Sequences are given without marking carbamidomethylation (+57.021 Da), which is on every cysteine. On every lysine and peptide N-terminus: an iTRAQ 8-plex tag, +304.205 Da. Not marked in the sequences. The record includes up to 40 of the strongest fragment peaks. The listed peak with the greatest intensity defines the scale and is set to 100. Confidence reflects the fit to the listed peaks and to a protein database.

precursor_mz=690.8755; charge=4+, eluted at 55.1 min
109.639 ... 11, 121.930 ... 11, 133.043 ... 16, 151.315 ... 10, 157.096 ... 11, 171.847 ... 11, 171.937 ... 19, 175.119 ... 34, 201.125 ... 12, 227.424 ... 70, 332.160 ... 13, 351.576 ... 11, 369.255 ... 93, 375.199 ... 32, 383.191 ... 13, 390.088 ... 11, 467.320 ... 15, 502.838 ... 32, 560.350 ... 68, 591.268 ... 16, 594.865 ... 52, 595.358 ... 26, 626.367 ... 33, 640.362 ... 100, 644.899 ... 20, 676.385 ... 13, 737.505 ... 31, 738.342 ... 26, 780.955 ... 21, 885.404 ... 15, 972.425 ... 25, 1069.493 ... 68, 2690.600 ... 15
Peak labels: {"175.119": "y1", "375.199": "y3", "591.268": "y5", "738.342": "y6", "885.404": "y7", "972.425": "y8", "1069.493": "y9", "737.505": "b1", "369.255": "b1++", "467.320": "b3++", "502.838": "b4++", "560.350": "b5++", "640.362": "b6++", "780.955": "b9-H2O++", "332.160": "PSF internal", "383.191": "PVAD internal", "133.043": "imm. C(cam)"}
Best match: KPVADCVISIPSFFTDAER
Estimated probability: 99%
PTMs: only the fixed ones; Formula: C110[13C]14H198N30[15N]2O36S; Theoretical neutral mass: 2759.4778 Da; Explained intensity: 65%; Observed mass: 2759.473 Da; Stretches of unproven order: P2-V3, V7-I10, T15-D16, A17-E18

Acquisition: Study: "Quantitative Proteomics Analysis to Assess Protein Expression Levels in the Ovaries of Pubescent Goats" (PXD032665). Species sampled: Capra hircus. Sample details: strain: Anhui white goat; material: ovary; itraq mix: prepubertal and pubertal ovaries. The proteins were cleaved with trypsin. The spectra were recorded on Q Exactive HF.